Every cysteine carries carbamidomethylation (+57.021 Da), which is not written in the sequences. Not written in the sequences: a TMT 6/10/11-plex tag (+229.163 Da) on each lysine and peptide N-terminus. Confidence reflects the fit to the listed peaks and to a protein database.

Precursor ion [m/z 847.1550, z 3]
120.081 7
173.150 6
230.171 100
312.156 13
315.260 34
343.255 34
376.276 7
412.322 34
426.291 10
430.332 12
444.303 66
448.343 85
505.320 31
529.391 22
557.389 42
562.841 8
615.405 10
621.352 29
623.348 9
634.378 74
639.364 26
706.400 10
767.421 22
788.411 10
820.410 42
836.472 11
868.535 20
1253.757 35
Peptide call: ITLPVDFITADKFDEK 99%
Theoretical neutral mass: 2538.4554 Da; Source protein: Phosphoglycerate kinase (pgk1, Q7ZV29); Position in protein: 280-295; Species: Danio rerio; Order not fixed by the main ion series: P4-D6, F7-I8, T9-D11, F13-D14
Identified fragments: 376.276 = y1; 505.320 = y2; 767.421 = y4; 562.841 = y5 2+; 706.400 = y8 2+; 836.472 = y10 2+; 343.255 = b1; 444.303 = b2; 557.389 = b3; 868.535 = b6; 426.291 = b2-H2O; 315.260 = a1; 529.391 = a3; 312.156 = internal-PVD; 120.081 = immonium F; 230.171 = intact tag

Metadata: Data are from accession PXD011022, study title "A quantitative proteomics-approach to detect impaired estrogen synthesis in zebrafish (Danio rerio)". Source species: Danio rerio. The protease here was trypsin. Note that the instrument was Q Exactive.